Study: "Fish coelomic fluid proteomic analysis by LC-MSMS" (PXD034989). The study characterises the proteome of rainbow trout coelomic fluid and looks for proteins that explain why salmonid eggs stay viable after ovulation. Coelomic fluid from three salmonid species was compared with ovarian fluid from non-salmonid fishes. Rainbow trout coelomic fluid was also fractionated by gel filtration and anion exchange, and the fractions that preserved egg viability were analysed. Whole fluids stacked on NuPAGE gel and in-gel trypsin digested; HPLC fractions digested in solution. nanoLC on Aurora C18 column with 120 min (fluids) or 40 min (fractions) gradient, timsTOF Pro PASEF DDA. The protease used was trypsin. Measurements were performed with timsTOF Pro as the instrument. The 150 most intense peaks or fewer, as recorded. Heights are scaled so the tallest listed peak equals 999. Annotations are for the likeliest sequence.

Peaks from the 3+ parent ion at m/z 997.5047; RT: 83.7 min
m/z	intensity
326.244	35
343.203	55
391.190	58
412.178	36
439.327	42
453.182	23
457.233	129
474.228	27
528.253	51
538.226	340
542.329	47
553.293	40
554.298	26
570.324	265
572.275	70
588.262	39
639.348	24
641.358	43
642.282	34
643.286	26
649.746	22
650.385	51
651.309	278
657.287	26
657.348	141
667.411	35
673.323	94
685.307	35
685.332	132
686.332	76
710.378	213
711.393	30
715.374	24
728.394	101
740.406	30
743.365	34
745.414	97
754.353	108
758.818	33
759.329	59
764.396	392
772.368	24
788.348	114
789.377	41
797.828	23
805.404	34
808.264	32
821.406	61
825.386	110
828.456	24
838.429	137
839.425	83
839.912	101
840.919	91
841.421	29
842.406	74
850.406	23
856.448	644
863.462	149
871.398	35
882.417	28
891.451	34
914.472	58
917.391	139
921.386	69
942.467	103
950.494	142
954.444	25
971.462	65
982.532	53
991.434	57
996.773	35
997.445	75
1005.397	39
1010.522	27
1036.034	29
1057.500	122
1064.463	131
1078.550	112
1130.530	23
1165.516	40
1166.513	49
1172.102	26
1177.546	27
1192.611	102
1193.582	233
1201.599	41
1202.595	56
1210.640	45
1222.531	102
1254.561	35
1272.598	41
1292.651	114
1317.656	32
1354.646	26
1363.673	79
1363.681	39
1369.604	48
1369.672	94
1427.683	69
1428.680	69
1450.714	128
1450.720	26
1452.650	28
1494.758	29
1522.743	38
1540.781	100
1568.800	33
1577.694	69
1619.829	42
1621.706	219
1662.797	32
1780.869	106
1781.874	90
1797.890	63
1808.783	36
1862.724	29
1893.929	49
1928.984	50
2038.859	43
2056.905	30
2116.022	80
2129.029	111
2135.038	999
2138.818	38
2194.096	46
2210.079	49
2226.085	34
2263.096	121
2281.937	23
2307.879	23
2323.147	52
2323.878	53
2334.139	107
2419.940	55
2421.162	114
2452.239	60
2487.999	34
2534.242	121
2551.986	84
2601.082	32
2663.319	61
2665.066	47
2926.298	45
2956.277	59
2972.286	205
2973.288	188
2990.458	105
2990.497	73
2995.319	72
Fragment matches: 391.19 y3 +ESR, 538.23 y4 +M(+15.99), 651.31 y5 +I, 764.40 y6 +L, 863.46 y7 +V, 950.49 y8 +S, 1078.55 y9 +Q, 1193.58 y10 +D, 1292.65 y11 +V, 1363.68 y12 +A, 1450.71 y13 +S, 1780.87 y16 +C(+57.02)GL, 1893.93 y17 +L, 2135.04 y20 +PGS, 2263.10 y21 +Q, 2334.14 y22 +A, 2421.16 y23 +S, 2534.24 y24 +L, 457.23 b4, 570.32 b5 +L, 657.35 b6 +S, 728.39 b7 +A, 856.45 b8 +Q, 1010.52 b10 +PG, 1210.64 b12 +SL, 1427.68 b14 +C(+57.02)G, 1540.78 b15 +L, 1797.89 b18 +SAV, 474.23 y4-CH4SO, 882.42 y16-NH3^2, 553.29 b5-NH3, 639.35 b6-H2O, 710.38 b7-H2O, 838.43 b8-H2O, 1192.61 b12-H2O, 1522.74 b15-H2O, 2210.08 b22-NH3, 2323.15 b23-NH3, 542.33 a5, 828.46 a8, 982.53 a10, 2990.50 parent, 326.24 internal VLI, 554.30 b5-NH3 isotope, 839.43 b8-H2O isotope, 1428.68 b14 isotope, 1781.87 y16 isotope
Peptide call: NTLQLSAQPGSLC(+57.02)GLSAVDQSVLIM(+15.99)ESR
Reliability: 99%
Competing matches: none
Mods: carbamidomethylation on C13 and oxidation on M25
Formula: C124H212N36O45S2
Theoretical neutral mass: 2989.4849 Da
Backbone bonds with an ion: 20 of 27
From protein: Alpha-2-macroglobulin-like isoform X1 (LOC113058412, A0A6P6LBY7)
Location: 587-614
Observed mass: 2989.492 Da
Order taken from the database: N1-Q4, P9-G10, C13-G14, E26-R28